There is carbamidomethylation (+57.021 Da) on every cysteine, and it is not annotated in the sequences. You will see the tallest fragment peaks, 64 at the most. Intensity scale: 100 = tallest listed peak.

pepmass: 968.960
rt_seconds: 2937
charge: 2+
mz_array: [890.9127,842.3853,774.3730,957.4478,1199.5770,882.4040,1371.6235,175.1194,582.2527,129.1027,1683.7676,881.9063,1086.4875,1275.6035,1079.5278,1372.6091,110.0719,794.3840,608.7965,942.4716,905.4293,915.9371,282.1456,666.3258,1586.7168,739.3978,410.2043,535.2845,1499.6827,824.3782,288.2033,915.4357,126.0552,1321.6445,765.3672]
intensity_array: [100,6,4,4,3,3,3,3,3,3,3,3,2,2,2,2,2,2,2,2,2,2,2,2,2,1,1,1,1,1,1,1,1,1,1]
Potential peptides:
- GVPPSQGDLEYQMSTTAR (prob. 99%)
Molecular formula: C81H129N23O30S | Monoisotopic mass: 1935.8996 Da | Explained intensity: 84% | Backbone bonds with an ion: 12 of 17 | Protein match: Junction plakoglobin (JUP, P14923) | Location: 64-81 | Measured neutral mass: 1935.905 Da
Ion assignments:
mz,ion
890.9127,y16^2
842.3853,y15^2
957.4478,y8
1199.5770,y10
882.4040,y16-NH3^2
1371.6235,y12
175.1194,y1
582.2527,int. PPSQGD
129.1027,a2
1683.7676,y15
881.9063,y16-H2O^2
1086.4875,y9
794.3840,y7
282.1456,int. PPS
666.3258,y6
1586.7168,y14
410.2043,int. PPSQ
535.2845,y5
1499.6827,y13

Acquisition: The specimen is from Homo sapiens. The sample: material: bladder tissue; method: LC-MS/MS, Q Exactive HF. Fragmentation = HCD.